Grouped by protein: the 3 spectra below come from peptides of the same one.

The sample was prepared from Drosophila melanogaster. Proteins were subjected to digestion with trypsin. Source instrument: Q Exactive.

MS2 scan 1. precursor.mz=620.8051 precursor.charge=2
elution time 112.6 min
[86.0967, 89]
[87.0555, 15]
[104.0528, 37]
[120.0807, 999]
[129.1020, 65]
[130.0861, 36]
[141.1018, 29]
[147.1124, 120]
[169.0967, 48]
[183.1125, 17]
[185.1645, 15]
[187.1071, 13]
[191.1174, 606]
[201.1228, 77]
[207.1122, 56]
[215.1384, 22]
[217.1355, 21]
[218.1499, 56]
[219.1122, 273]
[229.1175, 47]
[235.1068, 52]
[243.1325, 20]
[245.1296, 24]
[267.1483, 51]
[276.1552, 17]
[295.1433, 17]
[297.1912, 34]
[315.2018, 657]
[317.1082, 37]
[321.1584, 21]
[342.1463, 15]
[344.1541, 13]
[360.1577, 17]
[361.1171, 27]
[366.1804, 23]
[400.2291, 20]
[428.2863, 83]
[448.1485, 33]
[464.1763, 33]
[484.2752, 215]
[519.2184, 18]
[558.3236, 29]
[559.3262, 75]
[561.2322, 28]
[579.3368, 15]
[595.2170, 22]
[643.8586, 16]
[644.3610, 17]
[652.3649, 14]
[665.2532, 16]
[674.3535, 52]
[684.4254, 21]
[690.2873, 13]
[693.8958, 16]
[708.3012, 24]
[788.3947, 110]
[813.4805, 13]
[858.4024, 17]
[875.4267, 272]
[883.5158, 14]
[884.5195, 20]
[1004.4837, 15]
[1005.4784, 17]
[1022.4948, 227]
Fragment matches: immonium F 120.0807; y3 315.2018; a2 191.1174; b2 219.1122; y8 875.4267; y9 1022.4948; y1 147.1124; y7 788.3947; immonium L/I 86.0967; y4 428.2863; y2-17 201.1228; y5 559.3262; y1-18 129.1020; int FS-28 207.1122; y2 218.1499; int FS 235.1068; y6 674.3535; int FF-28 267.1483; int PA 169.0967; immonium M 104.0528; int SND 317.1082; y1-17 130.0861; y3-18 297.1912; int SNDM 448.1485; int FSND 464.1763; int PA-28 141.1018; int NDM 361.1171; int ML 245.1296; b3 366.1804; int ML-28 217.1355; int DML 360.1577; int FF 295.1433; y9-18 13C 1005.4784; y8-17 858.4024; b6-17 665.2532; y9-18 1004.4837; immonium N 87.0555
Possible identities:
1. AFFSNDMLPAK | 0.99

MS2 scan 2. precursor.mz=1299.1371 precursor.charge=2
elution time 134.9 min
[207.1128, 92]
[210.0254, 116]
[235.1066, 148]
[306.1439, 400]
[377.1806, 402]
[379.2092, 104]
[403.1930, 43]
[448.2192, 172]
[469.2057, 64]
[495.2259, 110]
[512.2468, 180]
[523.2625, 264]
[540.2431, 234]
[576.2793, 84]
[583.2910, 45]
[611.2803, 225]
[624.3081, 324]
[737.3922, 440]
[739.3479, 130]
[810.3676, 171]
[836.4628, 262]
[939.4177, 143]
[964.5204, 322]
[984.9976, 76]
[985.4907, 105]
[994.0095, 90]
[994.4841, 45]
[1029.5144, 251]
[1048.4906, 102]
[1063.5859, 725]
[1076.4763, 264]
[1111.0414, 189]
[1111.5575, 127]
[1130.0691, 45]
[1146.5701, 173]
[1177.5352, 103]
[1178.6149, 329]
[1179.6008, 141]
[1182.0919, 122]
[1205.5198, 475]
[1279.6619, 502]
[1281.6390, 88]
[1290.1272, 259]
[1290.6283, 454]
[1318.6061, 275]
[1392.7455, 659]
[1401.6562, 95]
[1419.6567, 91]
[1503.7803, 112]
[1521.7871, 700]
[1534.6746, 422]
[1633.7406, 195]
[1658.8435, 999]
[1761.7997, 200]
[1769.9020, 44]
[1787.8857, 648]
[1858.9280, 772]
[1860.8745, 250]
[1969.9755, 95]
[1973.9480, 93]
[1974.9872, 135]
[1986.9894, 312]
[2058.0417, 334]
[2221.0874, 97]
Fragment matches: y15 1658.8435; y17 1858.9280; y10 1063.5859; y14 1521.7871; y13 1392.7455; y16 1787.8857; y12 1279.6619; b11 1205.5198; precursor-17(2+) 1290.6283; y7 737.3922; b14 1534.6746; b4 377.1806; b3 306.1439; y19 2058.0417; y11 1178.6149; y6 624.3081; y9 964.5204; y18 1986.9894; b12 1318.6061; y5 523.2625; b10 1076.4763; y8 836.4628; precursor-18(2+) 1290.1272; y19(2+) 1029.5144; b17 1860.8745; b5 540.2431; b6 611.2803; b16 1761.7997; b15 1633.7406; y20(2+) 1111.0414; a5 512.2468; y21(2+) 1146.5701; b8 810.3676; b2 235.1066; b9 939.4177; b7 739.3479; y22(2+) 1182.0919; y14-18 1503.7803; y18-17(2+) 985.4907; y3 379.2092; y20 2221.0874; b13-18 1401.6562; y18-17 1969.9755; b18 1973.9480; a2 207.1128; b13 1419.6567; y18-18(2+) 984.9976; int YAAY 469.2057
Possible identities:
1. AYAAYAQAEHELTDVQVLTGSGFR | 0.99

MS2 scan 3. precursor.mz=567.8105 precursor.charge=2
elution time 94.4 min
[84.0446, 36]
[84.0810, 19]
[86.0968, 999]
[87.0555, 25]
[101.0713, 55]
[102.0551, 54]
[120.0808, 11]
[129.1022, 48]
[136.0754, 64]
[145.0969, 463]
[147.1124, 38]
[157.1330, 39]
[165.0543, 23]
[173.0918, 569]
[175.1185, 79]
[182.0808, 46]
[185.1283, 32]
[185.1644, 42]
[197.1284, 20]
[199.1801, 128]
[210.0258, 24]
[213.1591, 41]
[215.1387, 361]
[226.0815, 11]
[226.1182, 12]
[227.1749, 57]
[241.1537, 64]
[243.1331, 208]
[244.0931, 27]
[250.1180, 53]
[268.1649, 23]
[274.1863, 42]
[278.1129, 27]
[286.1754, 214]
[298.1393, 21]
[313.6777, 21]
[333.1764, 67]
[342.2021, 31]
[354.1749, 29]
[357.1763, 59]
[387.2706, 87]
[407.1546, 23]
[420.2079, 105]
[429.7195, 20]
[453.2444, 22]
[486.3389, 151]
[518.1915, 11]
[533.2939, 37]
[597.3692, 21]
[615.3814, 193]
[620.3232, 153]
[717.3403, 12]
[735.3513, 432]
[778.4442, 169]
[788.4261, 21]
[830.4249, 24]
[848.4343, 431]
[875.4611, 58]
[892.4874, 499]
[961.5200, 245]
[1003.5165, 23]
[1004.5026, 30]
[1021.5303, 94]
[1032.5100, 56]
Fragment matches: immonium L/I 86.0968; y7 892.4874; a2 215.1387; b2 243.1331; y5 615.3814; y6 778.4442; y4 486.3389; y8 1021.5303; y3 387.2706; y1 175.1185; immonium Y 136.0754; b3 357.1763; y7-17 875.4611; immonium E 102.0551; int NY-28 250.1180; int VL-28 185.1644; y2 274.1863; int VL 213.1591; immonium E-18 84.0446; int EVL 342.2021; y8-17 1004.5026; int EN 244.0931; int NY 278.1129; immonium N 87.0555; int ENY 407.1546; y8-18 1003.5165; y5-18 597.3692; int EN-18 226.0815
Possible identities:
1. LENYEVLVR | 0.99
Looks chimeric with: TALLDSLSGEK (2+, m/z 567.31): y1 147.1124; b2 173.0918; b3 286.1754; y3 333.1764; y4 420.2079; y5 533.2939; y6 620.3232; y7 735.3513; y8 848.4343; y9 961.5200

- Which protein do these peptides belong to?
  LP03183p (CG32633-RA, D9PTS0).

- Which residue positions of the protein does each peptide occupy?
  AFFSNDMLPAK (40-50), AYAAYAQAEHELTDVQVLTGSGFR (199-222), LENYEVLVR (281-289).

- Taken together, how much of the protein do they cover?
  Coverage by residue: 44 of 290 (15%).